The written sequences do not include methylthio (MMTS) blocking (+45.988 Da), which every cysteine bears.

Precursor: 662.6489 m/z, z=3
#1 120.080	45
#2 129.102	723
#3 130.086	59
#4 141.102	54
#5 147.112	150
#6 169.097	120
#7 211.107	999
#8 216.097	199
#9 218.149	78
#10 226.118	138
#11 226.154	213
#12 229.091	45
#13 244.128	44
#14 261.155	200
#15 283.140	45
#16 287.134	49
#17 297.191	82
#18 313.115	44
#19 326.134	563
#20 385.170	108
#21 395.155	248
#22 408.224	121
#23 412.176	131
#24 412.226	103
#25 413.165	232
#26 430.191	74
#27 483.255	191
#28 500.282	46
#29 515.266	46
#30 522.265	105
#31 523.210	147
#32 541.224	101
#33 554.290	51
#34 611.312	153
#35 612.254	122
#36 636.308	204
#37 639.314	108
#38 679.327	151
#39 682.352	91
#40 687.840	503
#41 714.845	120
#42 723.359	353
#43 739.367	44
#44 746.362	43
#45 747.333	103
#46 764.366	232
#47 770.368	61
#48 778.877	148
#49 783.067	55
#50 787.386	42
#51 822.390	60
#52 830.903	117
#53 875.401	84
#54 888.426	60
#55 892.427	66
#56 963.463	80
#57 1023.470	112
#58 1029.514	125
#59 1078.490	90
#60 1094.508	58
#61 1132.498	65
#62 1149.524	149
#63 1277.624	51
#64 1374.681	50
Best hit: LN[Ammonia-loss]DSQAPKADAQQNNFNK
ID confidence: medium
Neutral mass: 1984.925 Da
Fragment ions:
  120.080 F immonium
  129.102 y1-18
  130.086 y1-17
  141.102 internal AP-28
  147.112 y1
  169.097 internal AP
  211.107 b2
  216.097 internal SQ
  226.154 internal PK
  229.091 internal NN
  244.128 y2-17
  261.155 y2
  287.134 internal SQA
  297.191 internal APK
  326.134 b3
  385.170 a4
  395.155 b4-18
  408.224 y3
  413.165 b4
  483.255 internal PKADA
  522.265 y4
  523.210 b5-18
  541.224 b5
  611.312 internal PKADAQ
  612.254 b6
  636.308 y5
  639.314 y11^2
  679.327 y12-17^2
  687.840 y12^2
  714.845 y13-17^2
  723.359 y13^2
  747.333 y6-17
  764.366 y6
  778.877 y14-17^2
  787.386 y14^2
  822.390 y15-17^2
  830.903 y15^2
  875.401 y7-17
  892.427 y7
  963.463 y8
  1023.470 b10
  1078.490 y9
  1094.508 b11
  1132.498 y10-17
  1149.524 y10
  1277.624 y11
  1374.681 y12

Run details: The digestion used trypsin. Dissociation method: HCD.